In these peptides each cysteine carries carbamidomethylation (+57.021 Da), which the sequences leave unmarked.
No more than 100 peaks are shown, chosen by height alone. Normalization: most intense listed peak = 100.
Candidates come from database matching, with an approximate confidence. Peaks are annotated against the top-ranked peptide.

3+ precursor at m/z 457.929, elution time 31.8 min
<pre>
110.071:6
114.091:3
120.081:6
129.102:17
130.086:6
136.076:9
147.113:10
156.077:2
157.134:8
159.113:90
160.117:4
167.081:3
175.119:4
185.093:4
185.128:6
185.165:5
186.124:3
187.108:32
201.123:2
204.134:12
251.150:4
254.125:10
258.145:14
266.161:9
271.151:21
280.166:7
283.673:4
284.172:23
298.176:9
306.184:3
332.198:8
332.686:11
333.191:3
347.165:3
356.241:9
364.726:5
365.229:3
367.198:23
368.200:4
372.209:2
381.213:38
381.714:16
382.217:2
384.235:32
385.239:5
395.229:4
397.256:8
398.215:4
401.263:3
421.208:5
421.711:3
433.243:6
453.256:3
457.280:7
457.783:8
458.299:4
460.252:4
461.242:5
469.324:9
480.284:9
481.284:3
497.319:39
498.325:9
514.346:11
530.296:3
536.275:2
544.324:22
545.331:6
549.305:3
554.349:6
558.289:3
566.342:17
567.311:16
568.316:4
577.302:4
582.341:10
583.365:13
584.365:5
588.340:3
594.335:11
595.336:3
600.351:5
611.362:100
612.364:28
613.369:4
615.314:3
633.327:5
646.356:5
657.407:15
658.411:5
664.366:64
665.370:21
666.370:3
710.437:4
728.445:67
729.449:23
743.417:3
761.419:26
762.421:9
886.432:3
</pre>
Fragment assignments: y1 (147.113) | y2 (204.134) | y3 (367.198) | y4 (480.284) | y5 (567.311) | y6 (664.366) | y6++ (332.686) | y7 (761.419) | y7++ (381.213) | b2 (271.151) | b3 (384.235) | b4 (497.319) | b5 (611.362) | b5++ (306.184) | y1-H2O (129.102) | y1-NH3 (130.086) | y2-H2O (186.124) | y2-NH3 (187.108) | y5-H2O (549.305) | y6-H2O (646.356) | y7-H2O++ (372.209) | b2-NH3 (254.125) | b5-NH3 (594.335) | a3 (356.241) | a4 (469.324) | a5 (583.365) | int(PS-H2O) (167.081) | int(PS) (185.093) | int(SL) (201.123) | int(PSL-H2O) (280.166) | int(PSL) (298.176) | int(PPSL) (395.229) | int(SLYG) (421.208) | int(PSLY) (461.242) | int(PPSLY) (558.289) | int(PPSLYG) (615.314) | imm(Y) (136.076) | y6++ isotope (333.191) | y3 isotope (368.200) | y7++ isotope (381.714) | y7++ 2nd isotope (382.217) | b3 isotope (385.239) | y4 isotope (481.284) | b4 isotope (498.325) | y5 isotope (568.316) | a5 isotope (584.365) | b5-NH3 isotope (595.336) | b5 isotope (612.364) | b5 2nd isotope (613.369) | y6 isotope (665.370) | y6 2nd isotope (666.370) | y7 isotope (762.421)
Match: NRILNPPSLYGK
Confidence: high, 99%
Mods: none
Monoisotopic mass: 1370.7670 Da
Bonds covered: 10 of 11
Measured neutral mass: 1370.765 Da
Order not fixed by the main ion series: N1-R2

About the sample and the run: The sample: run type: standard. The technique used to fragment the peptides was HCD. The peptides are synthetic standards.